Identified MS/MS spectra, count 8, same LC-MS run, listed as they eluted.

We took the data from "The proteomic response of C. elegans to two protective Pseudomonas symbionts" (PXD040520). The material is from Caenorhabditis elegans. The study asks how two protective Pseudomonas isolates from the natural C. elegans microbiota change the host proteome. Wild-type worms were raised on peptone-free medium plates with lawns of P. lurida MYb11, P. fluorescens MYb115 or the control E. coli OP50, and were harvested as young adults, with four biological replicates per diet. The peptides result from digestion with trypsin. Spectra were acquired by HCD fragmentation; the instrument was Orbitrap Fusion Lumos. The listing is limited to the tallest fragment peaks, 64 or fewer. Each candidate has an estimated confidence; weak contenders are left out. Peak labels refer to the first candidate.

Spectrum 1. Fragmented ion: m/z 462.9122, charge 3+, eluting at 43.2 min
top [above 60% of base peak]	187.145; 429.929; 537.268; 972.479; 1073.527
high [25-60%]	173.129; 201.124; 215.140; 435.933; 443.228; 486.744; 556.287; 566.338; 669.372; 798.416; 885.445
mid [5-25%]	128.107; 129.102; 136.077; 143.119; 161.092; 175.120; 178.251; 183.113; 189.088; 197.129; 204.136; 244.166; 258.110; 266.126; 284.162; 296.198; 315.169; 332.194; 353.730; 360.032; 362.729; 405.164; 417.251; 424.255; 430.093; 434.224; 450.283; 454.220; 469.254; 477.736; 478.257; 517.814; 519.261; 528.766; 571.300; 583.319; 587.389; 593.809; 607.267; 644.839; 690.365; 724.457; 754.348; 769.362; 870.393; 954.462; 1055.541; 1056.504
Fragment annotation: y2 = 204.136, y3 = 332.194, y4 = 469.254, y5 = 556.287, y6 = 669.372, y7 = 798.416, y8 = 885.445, y8++ = 443.228, y9 = 972.479, y9++ = 486.744, y10 = 1073.527, y10++ = 537.268, y11++ = 593.809, b2 = 201.124, b10 = 1055.541, y1-H2O = 129.102, y3-NH3 = 315.169, y8-H2O++ = 434.224, y9-H2O = 954.462, y9-H2O++ = 477.736, y10-NH3 = 1056.504, b2-H2O = 183.113, b3-H2O = 296.198, a2 = 173.129, internal-TS-CO = 161.092, internal-TI-CO = 187.145, internal-TS = 189.088, internal-TI-H2O = 197.129, internal-TI = 215.140, internal-HQ = 266.126, internal-TSSE = 405.164
Candidate sequences:
- VTITSSELSHQGK (0.99)
From protein: Muscle M-line assembly protein unc-89 (unc-89, O01761)
Residues: 3050-3062

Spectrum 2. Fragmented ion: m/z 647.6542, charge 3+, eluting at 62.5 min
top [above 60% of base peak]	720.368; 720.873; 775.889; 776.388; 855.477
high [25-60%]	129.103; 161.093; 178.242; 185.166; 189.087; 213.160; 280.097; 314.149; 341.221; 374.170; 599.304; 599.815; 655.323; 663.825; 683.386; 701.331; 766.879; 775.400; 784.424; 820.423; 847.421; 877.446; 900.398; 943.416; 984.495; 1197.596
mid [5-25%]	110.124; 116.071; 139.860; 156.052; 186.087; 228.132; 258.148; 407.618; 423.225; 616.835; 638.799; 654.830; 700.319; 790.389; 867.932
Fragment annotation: y3 = 423.225, y7 = 847.421, y8 = 984.495, y11 = 1197.596, y11++ = 599.304, y12++ = 663.825, y13++ = 720.368, b2 = 189.087, b4 = 374.170, y1-H2O = 129.103, y2-H2O = 258.148, y12-H2O++ = 654.830, y14-H2O++ = 775.400, y14-NH3++ = 775.889, y16-H2O++ = 867.932, a2 = 161.093, internal-NAQ = 314.149, y13++ isotope = 720.873, y14-NH3++ isotope = 776.388
Candidate sequences:
- STNAQLEGGVHSLHSFEK (0.90)

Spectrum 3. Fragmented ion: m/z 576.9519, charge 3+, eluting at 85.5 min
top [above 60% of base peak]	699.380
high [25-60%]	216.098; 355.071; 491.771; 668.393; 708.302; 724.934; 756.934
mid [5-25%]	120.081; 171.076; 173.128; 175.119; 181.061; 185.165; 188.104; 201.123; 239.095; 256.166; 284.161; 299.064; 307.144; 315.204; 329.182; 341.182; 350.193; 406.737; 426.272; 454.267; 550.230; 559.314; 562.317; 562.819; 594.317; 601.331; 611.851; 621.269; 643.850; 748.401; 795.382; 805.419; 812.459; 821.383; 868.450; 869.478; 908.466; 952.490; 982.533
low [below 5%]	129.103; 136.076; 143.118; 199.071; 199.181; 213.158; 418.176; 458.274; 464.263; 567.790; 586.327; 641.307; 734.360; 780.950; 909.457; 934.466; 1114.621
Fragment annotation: y2 = 307.144, y4 = 550.230, y5 = 621.269, y6 = 708.302, y7 = 821.383, y8 = 934.466, b2 = 213.158, b6 = 641.307, b8 = 795.382, b9 = 908.466, y1-H2O = 129.103, y3-NH3 = 418.176, a2 = 185.165
Candidate sequences:
- LVGPNC[Carbamidomethyl]PGIISADQC[Carbamidomethyl]K (0.90)
From protein: Succinate--CoA ligase [ADP/GDP-forming] subunit alpha, mitochondrial (sucl-1, P53596)
Residues: 145-160

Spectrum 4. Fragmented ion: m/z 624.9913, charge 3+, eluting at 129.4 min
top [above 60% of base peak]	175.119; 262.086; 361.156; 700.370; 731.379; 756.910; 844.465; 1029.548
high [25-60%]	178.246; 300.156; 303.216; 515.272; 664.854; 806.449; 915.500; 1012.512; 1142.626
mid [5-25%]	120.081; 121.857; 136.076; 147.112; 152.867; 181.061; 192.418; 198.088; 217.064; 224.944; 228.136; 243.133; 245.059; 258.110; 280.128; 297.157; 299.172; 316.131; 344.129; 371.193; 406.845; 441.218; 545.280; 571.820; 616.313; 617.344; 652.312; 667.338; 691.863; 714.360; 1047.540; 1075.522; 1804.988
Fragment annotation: y1 = 175.119, y2 = 303.216, y5 = 617.344, y6 = 731.379, y7 = 844.465, y8 = 915.500, y9 = 1029.548, y9++ = 515.272, y10 = 1142.626, y10++ = 571.820, y12++ = 664.854, y13++ = 700.370, y14++ = 756.910, y15++ = 806.449, b2 = 262.086, b3 = 361.156, b5 = 545.280, y6-NH3 = 714.360, y9-NH3 = 1012.512, y13-NH3++ = 691.863, b2-CH4SO = 198.088, b2-NH3 = 245.059, b3-CH4SO = 297.157, b3-NH3 = 344.129, b7-CH4SO = 667.338, internal-LN = 228.136, internal-ADA = 258.110, internal-ALN = 299.172, internal-LAD = 300.156, internal-LADA = 371.193
Candidate sequences:
- M[Oxidation]NVLADALNAINNAEKR (0.99)

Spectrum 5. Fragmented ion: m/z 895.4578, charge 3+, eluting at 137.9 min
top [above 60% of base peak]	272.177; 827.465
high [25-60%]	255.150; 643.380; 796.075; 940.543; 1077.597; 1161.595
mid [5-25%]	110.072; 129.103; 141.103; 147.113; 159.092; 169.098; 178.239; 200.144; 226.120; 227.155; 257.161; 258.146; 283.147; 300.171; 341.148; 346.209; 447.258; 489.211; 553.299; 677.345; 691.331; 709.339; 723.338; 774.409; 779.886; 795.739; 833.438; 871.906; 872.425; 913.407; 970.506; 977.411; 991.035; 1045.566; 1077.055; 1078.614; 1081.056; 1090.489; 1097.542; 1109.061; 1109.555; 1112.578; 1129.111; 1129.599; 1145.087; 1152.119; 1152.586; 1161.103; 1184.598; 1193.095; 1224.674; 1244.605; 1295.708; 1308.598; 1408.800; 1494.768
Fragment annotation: y1 = 147.113, y3 = 346.209, y4 = 447.258, y6 = 643.380, y8 = 827.465, y9 = 940.543, y10 = 1077.597, y11 = 1224.674, y12 = 1295.708, y13 = 1408.800, y20++ = 1109.061, y22++ = 1193.095, y22+++ = 795.739, b2 = 300.171, y1-H2O = 129.103, y2-H2O = 257.161, y2-NH3 = 258.146, y15-H2O++ = 833.438, y20-CH4SO++ = 1077.055, y22-CH4SO++ = 1161.103, y22-NH3++ = 1184.598, b7-H2O = 723.338, a2 = 272.177, internal-PA-CO = 141.103, internal-PA = 169.098, internal-PAG = 226.120, internal-PAGD = 341.148, internal-PSPVTA = 553.299, imm(H) = 110.072, imm(W) = 159.092, y22+++ isotope = 796.075, y20++ isotope = 1109.555
Candidate sequences:
- WLPAGDTM[Oxidation]LQM[Oxidation]IAFHLPSPVTAQK (0.99)
From protein: Elongation factor 2 (eef-2, P29691)
Residues: 337-360

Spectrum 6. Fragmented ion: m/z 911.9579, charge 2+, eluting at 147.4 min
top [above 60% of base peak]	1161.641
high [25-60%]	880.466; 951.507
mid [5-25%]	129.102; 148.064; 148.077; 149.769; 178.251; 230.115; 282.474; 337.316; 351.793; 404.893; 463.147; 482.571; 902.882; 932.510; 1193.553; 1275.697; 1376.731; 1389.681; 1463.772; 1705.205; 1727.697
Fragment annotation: y7 = 880.466, y8 = 951.507, y10 = 1161.641, y11 = 1275.697, y12 = 1376.731, y13 = 1463.772
Candidate sequences:
- GNSTSTNPIASIFAWTR (0.90)
From protein: Isocitrate dehydrogenase [NADP] (idh-2, O17643)
Residues: 344-360

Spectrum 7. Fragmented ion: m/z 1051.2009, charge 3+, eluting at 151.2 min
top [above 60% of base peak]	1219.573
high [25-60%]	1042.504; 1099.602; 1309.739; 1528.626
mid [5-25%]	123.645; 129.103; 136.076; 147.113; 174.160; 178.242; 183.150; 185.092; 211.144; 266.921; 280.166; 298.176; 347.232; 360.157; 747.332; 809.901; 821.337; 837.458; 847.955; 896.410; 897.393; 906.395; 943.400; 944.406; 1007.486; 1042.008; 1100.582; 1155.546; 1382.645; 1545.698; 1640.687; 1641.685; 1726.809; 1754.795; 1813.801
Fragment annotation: y7 = 747.332, y9 = 1007.486, y11 = 1219.573, y12 = 1382.645, y13 = 1545.698, b9 = 1099.602, b11 = 1309.739, internal-LPS-H2O = 280.166, internal-LPS = 298.176, internal-PDF = 360.157, imm(Y) = 136.076
Candidate sequences:
- LRPFM[Oxidation]EPIVPLPSIYYPDFIASNQGDR (0.90)
From protein: Inositol-3-phosphate synthase (inos-1, G5ED01)
Residues: 172-198

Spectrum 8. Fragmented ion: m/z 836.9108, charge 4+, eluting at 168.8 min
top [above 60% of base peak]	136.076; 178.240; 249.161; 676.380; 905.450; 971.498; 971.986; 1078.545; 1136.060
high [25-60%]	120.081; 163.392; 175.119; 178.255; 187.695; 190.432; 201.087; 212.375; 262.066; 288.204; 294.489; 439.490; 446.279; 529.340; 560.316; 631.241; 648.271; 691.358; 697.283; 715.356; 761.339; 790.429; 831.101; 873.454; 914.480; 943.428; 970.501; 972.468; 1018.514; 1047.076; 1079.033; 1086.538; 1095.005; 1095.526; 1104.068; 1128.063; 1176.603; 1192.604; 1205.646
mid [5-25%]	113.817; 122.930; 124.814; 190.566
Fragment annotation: y1 = 175.119, y2 = 288.204, y4 = 529.340, y5 = 676.380, y10 = 1205.646, y16++ = 971.498, y18++ = 1078.545, y19++ = 1136.060, y20++ = 1192.604, b6 = 648.271, b7 = 761.339, y15-H2O++ = 905.450, y19-CH4SO++ = 1104.068, b6-NH3 = 631.241, b9-H2O = 943.428, internal-AE = 201.087, imm(F) = 120.081, imm(Y) = 136.076
Candidate sequences:
- QAFDDAIAELDTLNEDSYKDSTLIM[Oxidation]QLLR (0.90)